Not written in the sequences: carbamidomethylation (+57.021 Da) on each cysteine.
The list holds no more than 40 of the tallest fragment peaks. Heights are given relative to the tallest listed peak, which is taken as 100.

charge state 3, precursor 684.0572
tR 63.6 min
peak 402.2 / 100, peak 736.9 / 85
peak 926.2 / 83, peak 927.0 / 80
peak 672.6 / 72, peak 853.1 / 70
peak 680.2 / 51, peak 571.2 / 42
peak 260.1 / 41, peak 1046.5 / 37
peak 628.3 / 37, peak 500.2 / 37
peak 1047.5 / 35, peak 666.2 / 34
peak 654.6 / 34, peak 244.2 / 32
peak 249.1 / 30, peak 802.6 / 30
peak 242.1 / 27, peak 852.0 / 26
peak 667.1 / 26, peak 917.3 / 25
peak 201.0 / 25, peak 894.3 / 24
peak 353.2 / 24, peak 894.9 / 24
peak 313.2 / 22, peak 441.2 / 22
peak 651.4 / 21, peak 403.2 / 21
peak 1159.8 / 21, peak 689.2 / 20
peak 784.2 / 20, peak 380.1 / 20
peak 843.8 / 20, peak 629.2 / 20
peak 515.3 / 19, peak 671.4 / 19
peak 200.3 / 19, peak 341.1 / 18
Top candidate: ALAGQLEQDILNGVLLPGTK
Confidence in the match: 45%
Lower-ranked matches: ALAGQLEQDIINGVLIPGTK (45%)
The I/L forms fit the peaks equally well.
Measured neutral mass: 2049.150 Da
Annotated peaks, taking the likeliest candidate:
peak 402.2 / 100 [y4], peak 736.9 / 85 [unknown]
peak 926.2 / 83 [unknown], peak 927.0 / 80 [unknown]
peak 672.6 / 72 [unknown], peak 853.1 / 70 [unknown]
peak 680.2 / 51 [unknown], peak 571.2 / 42 [unknown]
peak 260.1 / 41 [unknown], peak 1046.5 / 37 [unknown]
peak 628.3 / 37 [y6], peak 500.2 / 37 [unknown]
peak 1047.5 / 35 [unknown], peak 666.2 / 34 [unknown]
peak 654.6 / 34 [unknown], peak 244.2 / 32 [unknown]
peak 249.1 / 30 [unknown], peak 802.6 / 30 [unknown]
peak 242.1 / 27 [unknown], peak 852.0 / 26 [unknown]
peak 667.1 / 26 [unknown], peak 917.3 / 25 [unknown]
peak 201.0 / 25 [unknown], peak 894.3 / 24 [unknown]
peak 353.2 / 24 [unknown], peak 894.9 / 24 [unknown]
peak 313.2 / 22 [b4], peak 441.2 / 22 [b5]
peak 651.4 / 21 [unknown], peak 403.2 / 21 [y4 M+1]
peak 1159.8 / 21 [unknown], peak 689.2 / 20 [unknown]
peak 784.2 / 20 [y8], peak 380.1 / 20 [unknown]
peak 843.8 / 20 [unknown], peak 629.2 / 20 [y6 M+1]
peak 515.3 / 19 [y5], peak 671.4 / 19 [unknown]
peak 200.3 / 19 [unknown], peak 341.1 / 18 [unknown]

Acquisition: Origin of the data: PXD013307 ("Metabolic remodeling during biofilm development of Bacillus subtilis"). organism=Bacillus subtilis subsp. subtilis NCIB 3610 = ATCC 6051 = DSM 10. Sample details: strain: NCIB 3610; material: pellicle biofilm cells; time: 28 h. Digestion enzyme: trypsin. MS2 fragmentation method: HCD. The fragment scans are low resolution (about ±0.5 m/z).